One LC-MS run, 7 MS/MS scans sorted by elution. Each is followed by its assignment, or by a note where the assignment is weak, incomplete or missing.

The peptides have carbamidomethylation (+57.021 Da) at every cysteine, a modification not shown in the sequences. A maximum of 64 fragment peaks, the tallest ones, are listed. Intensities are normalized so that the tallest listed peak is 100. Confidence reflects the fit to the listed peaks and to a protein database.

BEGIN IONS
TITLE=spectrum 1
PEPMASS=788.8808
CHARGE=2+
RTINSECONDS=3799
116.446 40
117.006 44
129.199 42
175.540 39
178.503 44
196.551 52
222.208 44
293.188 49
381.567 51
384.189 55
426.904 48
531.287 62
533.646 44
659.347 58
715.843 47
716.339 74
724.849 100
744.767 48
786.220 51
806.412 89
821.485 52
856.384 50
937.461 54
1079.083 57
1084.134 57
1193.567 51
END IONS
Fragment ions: 531.287 [y4], 659.347 [y5], 806.412 [y6], 937.461 [y7], 1193.567 [y9], 724.849 [y12^2], 384.189 [b5], 715.843 [y12-18^2], 716.339 [y12-17^2]
Proposed sequence: GAPGTQQMFQENIR
Assignment confidence: fairly high, 90%
Next best: none close
Modifications: none | Matched intensity: 42% | Protein's organism: Sparus aurata | Order not shown by the fragments: G1-A2, P3-T5, E11-R14

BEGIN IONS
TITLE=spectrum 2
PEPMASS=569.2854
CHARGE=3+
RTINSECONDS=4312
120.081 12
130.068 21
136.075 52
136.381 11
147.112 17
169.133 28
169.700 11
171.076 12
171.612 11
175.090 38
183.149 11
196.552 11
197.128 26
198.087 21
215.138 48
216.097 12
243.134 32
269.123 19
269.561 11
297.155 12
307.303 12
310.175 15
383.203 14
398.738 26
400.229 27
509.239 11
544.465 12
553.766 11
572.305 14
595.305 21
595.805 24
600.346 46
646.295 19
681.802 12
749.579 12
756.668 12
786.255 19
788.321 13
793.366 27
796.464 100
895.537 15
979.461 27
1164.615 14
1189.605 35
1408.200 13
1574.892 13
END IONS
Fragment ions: 147.112 [y1], 509.239 [y4], 646.295 [y5], 793.366 [y6], 979.461 [y8], 1189.605 [y10], 595.305 [y10^2], 175.090 [a2], 120.081 [imm F], 595.805 [y10^2 M+1]
Proposed sequence: MANTVPLSVFHCTTK
Assignment confidence: fairly high, 90%
Next best: none close
Modifications: only the fixed ones | Matched intensity: 24% | Protein's organism: Sparus aurata | Order not shown by the fragments: M1-V5, P6-L7, S8-V9, C12-T14

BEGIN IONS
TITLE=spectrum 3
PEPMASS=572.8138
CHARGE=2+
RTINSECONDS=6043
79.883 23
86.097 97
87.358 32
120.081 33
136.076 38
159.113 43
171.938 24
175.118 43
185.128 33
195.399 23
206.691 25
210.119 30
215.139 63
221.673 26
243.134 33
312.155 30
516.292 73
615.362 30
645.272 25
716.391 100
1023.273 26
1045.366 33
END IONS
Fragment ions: 175.118 [y1], 716.391 [y6], 243.134 [b2], 312.155 [b3-18], 215.139 [a2], 86.097 [imm L/I]
Proposed sequence: ELSVGELLER
Assignment confidence: fairly high, 90%
Next best: none close
Modifications: none | Matched intensity: 41% | Protein's organism: Sparus aurata | Order not shown by the fragments: E1-L2, S3-V4, G5-E9

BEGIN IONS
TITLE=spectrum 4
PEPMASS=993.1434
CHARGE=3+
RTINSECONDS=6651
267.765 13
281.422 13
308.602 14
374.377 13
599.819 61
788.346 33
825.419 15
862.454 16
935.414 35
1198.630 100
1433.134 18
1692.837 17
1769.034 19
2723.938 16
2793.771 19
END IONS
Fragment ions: 862.454 [y8], 1198.630 [y12], 599.819 [y12^2], 788.346 [b7], 935.414 [b8]
Proposed sequence: M(ox)EPTIEAFPTTVSAQCPPAAEGTSLVEK
Assignment confidence: low, 60%
Next best: another sequence or form - low, 40%

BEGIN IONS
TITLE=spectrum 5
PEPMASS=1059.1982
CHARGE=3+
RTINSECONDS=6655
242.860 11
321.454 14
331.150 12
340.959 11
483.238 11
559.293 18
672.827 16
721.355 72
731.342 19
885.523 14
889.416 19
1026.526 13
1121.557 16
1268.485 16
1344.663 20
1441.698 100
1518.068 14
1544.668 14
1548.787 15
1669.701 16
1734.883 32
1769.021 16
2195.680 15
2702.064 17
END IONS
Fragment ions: 559.293 [y5], 731.342 [y7], 889.416 [y9], 1344.663 [y14], 672.827 [y14^2], 1441.698 [y15], 721.355 [y15^2], 1734.883 [b17], 483.238 [b5-18]
Proposed sequence: WATAAGATLLDEHGNLLPPTASVSAGDNQAAR
Assignment confidence: low, 60%
Next best: another sequence or form - low, 40%

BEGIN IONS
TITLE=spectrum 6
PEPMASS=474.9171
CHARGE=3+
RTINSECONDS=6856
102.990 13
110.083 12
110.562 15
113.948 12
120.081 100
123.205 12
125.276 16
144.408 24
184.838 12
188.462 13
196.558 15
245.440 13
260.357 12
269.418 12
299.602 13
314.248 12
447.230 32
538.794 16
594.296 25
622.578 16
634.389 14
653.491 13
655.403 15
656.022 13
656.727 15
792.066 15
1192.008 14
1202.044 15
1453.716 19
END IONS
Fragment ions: 447.230 [y4], 594.296 [y5], 120.081 [imm F]
Proposed sequence: FPLLSAEAFANSR
Assignment confidence: low, 60%
Next best: another sequence or form - low, 40%

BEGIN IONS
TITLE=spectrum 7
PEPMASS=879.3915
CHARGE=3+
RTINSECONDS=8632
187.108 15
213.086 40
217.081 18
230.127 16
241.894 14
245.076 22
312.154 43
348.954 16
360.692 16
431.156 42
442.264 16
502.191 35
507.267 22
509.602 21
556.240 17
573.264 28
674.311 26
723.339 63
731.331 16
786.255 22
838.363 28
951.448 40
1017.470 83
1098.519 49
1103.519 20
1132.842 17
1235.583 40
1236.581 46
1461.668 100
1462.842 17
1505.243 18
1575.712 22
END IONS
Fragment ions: 507.267 [y4], 723.339 [y6], 838.363 [y7], 951.448 [y8], 1098.519 [y9], 1235.583 [y10], 1461.668 [y12], 731.331 [y12^2], 1575.712 [y13], 1017.470 [y17^2], 1103.519 [y19^2], 245.076 [b2], 431.156 [b3], 502.191 [b4], 217.081 [a2], 213.086 [PD internal], 312.154 [PDV internal], 573.264 [PDVFN internal], 1236.581 [y10 M+1]
Proposed sequence: DEWATPDVFNPEHFLDSEGQFR
Assignment confidence: high, 99%
Next best: none close
Modifications: none | Matched intensity: 77% | Protein's organism: Sparus aurata | Order not shown by the fragments: D1-E2, P6-F9, P11-E12, S17-E18, G19-R22

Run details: Sample origin: Sparus aurata. Label-free shotgun proteomics of gilthead seabream liver to characterise the hepatic stress response. Three separate trials (overcrowding, repeated net handling with air exposure, and hypoxia) each compared a control group with a challenged group in triplicate tanks, with two fish sampled per tank. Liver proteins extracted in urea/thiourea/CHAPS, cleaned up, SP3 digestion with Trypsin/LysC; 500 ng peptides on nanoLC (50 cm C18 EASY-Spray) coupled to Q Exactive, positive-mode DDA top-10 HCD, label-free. The sample: material: liver; trial: overcrowding; time: 54 days. Peptides were generated by digestion with trypsin. Spectra were acquired on Q Exactive.